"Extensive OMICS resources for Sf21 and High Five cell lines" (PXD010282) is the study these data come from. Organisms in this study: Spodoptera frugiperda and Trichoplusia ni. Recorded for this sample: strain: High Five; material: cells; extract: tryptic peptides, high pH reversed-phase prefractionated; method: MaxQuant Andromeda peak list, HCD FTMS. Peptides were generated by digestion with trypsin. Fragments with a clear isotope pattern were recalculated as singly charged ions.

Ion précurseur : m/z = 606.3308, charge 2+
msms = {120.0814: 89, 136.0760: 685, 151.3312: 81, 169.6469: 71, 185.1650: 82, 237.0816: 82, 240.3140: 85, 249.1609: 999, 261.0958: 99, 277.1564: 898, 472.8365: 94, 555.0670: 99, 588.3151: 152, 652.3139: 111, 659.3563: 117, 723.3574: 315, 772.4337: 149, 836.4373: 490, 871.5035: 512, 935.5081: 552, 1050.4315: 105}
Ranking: {"YLVLANMLM(ox)K": "55%", "YLVLANM(ox)LMK": "35%"}
Too few site-determining ions to place the modification firmly.
Peak labels (first sequence): 136.0760 (Imm-Y), 249.1609 (a2+), 277.1564 (b2+), 588.3151 (y5-CH4SO+), 652.3139 (y5+), 659.3563 (y6-CH4SO+), 723.3574 (y6+), 836.4373 (y7+), 871.5035 (y8-CH4SO+), 935.5081 (y8+)